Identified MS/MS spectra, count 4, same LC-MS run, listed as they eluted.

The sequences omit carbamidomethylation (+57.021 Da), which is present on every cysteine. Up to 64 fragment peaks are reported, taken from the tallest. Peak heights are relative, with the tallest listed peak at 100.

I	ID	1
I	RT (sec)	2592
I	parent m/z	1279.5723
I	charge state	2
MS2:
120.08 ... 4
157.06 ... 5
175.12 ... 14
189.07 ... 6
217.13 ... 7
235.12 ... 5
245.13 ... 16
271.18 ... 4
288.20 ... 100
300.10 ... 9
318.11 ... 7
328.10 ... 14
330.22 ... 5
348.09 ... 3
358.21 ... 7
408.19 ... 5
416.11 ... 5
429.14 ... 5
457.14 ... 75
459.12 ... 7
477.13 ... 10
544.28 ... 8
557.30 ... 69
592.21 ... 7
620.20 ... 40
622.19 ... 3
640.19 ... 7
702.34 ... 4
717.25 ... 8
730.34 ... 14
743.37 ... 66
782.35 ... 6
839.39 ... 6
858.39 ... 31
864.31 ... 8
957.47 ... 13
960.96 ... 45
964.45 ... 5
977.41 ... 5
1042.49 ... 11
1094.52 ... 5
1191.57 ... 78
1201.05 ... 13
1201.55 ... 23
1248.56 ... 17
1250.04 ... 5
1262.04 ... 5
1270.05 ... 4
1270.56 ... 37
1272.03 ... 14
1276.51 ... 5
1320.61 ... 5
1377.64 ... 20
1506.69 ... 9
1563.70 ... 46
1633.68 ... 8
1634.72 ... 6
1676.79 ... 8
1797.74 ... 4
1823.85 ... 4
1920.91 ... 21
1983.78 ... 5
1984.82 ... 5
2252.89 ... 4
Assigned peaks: 120.08 (immonium F); 175.12 (y1+); 189.07 (internal GM); 217.13 (internal PF-CO); 235.12 (internal PH); 245.13 (internal PF); 271.18 (y2-NH3+); 288.20 (y2+); 318.11 (a3+); 328.10 (b3-H2O+); 358.21 (internal PFI); 408.19 (internal YPF); 457.14 (b4-H2O+); 544.28 (internal PFIGE); 557.30 (y5+); 620.20 (b5-H2O+); 717.25 (b6-H2O+); 743.37 (y7+); 782.35 (y15++); 858.39 (y8+); 864.31 (b7-H2O+); 957.47 (y9+); 960.96 (y18++); 977.41 (b8-H2O+); 1042.49 (y19++); 1094.52 (y10+); 1191.57 (y11+); 1201.05 (y22++); 1201.55 (y22++ 13C); 1270.56 (p-H2O++); 1320.61 (y12+); 1377.64 (y13+); 1506.69 (y14+); 1563.70 (y15+); 1676.79 (y16+); 1797.74 (b16-H2O+); 1823.85 (y17+); 1920.91 (y18+); 1983.78 (b18-H2O+); 2252.89 (b21-H2O+)
Assignment: (ac)-DGMEYPFIGEGEPHVDGEPGDLR, good, 90%
Calculated mass: 2557.1067 Da | Species: Homo sapiens | Precursor neutral mass: 2557.130 Da | Residues the ladder does not order: G2-E4, G17-E18, P19-D21

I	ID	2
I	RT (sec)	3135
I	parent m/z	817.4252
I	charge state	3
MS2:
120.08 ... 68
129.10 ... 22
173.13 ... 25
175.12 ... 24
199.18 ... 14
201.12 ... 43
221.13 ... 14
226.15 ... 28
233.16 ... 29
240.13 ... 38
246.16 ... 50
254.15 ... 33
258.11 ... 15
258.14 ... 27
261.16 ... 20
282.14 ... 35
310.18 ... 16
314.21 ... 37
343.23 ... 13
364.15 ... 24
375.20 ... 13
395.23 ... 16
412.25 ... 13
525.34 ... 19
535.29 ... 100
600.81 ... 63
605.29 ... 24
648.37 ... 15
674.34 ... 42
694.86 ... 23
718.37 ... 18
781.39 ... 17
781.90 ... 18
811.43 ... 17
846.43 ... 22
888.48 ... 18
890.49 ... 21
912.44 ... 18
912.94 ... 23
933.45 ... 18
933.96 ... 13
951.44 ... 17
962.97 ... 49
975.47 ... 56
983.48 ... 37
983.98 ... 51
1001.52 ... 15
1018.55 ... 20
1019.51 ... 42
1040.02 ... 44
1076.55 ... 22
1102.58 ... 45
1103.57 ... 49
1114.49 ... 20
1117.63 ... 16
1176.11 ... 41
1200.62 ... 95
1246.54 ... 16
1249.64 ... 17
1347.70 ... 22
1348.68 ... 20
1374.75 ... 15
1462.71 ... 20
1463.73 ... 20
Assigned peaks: 120.08 (immonium F); 173.13 (internal SL-CO); 175.12 (y1+); 201.12 (internal SL); 226.15 (internal PK); 240.13 (internal KE-H2O); 246.16 (y2+); 258.11 (internal EQ); 258.14 (internal KE); 282.14 (b3-H2O+); 314.21 (internal SLI); 364.15 (internal TFD); 375.20 (y3+); 395.23 (b4-H2O+); 600.81 (y10++); 605.29 (y5+); 674.34 (y11++); 718.37 (y6+); 781.39 (y13++); 846.43 (y7+); 912.44 (y15++); 912.94 (y15++ 13C); 962.97 (y16++); 975.47 (y8+); 1019.51 (y17++); 1103.57 (b10+); 1176.11 (y20++); 1200.62 (y10+); 1462.71 (y12+)
Assignment: (ac)-GSLIITFDVDFPKEQLTEEAR, good, 90%
Calculated mass: 2449.2377 Da | Species: Homo sapiens | Precursor neutral mass: 2449.254 Da | Residues the ladder does not order: S2-I4, F7-D8, P12-K13, T17-E18

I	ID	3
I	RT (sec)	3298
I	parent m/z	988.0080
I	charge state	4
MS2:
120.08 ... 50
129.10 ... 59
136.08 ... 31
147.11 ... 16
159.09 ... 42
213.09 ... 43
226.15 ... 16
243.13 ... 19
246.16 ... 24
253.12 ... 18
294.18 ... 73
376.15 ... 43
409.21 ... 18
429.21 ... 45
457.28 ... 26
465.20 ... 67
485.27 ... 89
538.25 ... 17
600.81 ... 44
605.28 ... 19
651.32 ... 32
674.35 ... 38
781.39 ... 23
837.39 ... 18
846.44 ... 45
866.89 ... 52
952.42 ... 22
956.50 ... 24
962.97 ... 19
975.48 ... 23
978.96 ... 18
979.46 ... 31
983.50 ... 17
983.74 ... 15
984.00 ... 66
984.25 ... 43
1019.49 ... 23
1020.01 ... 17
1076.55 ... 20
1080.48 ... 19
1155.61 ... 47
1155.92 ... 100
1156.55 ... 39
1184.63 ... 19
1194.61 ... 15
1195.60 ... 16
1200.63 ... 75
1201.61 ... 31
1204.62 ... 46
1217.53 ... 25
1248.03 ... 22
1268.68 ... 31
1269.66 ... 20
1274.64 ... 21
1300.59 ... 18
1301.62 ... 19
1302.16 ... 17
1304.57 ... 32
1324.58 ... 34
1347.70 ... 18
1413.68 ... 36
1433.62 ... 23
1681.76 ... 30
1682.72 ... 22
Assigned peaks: 120.08 (immonium F); 246.16 (y2+); 457.28 (a5+); 485.27 (b5+); 600.81 (y10++); 605.28 (y5+); 674.35 (y11++); 781.39 (y13++); 846.44 (y7+); 956.50 (b18++); 962.97 (y16++); 975.48 (y8+); 983.50 (p-H2O++++); 983.74 (p-NH3++++); 984.00 (p-NH3++++ 13C); 984.25 (p-NH3++++ 13C2); 1019.49 (y17++); 1194.61 (b22++); 1195.60 (y21-H2O++); 1200.63 (y10+); 1204.62 (y21++); 1268.68 (y22++); 1300.59 (b12+); 1347.70 (y11+); 1413.68 (b13+)
Assignment: KGEGLPNFDNNNIKGSLIITFDVDFPKEQLTEEAR, good, 90%
Calculated mass: 3947.9905 Da | Species: Homo sapiens | Precursor neutral mass: 3948.003 Da | Residues the ladder does not order: K1-L5, P6-N12, G15-I18, T20-D22, V23-D24, P26-K27, Q29-L30, T31-E33, A34-R35

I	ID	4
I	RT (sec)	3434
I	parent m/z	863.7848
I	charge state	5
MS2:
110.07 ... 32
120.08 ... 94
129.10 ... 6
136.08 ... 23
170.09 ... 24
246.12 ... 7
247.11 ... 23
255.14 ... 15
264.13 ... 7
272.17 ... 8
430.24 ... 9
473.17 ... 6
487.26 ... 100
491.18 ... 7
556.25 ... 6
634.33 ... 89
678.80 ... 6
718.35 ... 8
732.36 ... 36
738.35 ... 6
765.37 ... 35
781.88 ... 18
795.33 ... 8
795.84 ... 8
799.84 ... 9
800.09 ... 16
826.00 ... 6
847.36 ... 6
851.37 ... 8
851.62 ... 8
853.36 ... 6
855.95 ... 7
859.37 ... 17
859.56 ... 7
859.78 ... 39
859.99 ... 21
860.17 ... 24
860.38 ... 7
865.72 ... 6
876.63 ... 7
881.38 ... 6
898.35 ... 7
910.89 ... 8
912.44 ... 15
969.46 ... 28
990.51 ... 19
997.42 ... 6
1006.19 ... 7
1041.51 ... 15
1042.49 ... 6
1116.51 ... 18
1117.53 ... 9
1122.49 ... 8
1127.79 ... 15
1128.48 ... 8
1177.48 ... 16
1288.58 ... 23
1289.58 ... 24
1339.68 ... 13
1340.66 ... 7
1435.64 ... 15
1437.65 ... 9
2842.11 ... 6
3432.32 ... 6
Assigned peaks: 110.07 (immonium H); 120.08 (immonium F); 136.08 (immonium Y); 255.14 (y2-NH3+); 272.17 (y2+); 430.24 (y4+); 487.26 (y5+); 634.33 (y6+); 765.37 (y7+); 851.37 (y15-H2O++); 859.99 (p-H2O^5); 860.17 (p-NH3^5); 860.38 (y15++); 912.44 (y8+); 969.46 (y9+); 1116.51 (y10+); 1288.58 (y12+); 1289.58 (y12+ 13C); 1435.64 (y13+)
Assignment: (carb)-QYDTYGEEGLKDGHQSSHGDIFSHFFGDFGFMFGGTPR via the M+1 peak, good, 90%
Calculated mass: 4312.8610 Da | Species: Homo sapiens | Precursor neutral mass: 4313.888 Da (M+1 peak) | Residues the ladder does not order: Q1-S23, H24-F25, G27-D28, G35-T36, P37-R38

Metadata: The sample originates from Homo sapiens. Proteolytic enzyme: trypsin. Dissociation method: HCD.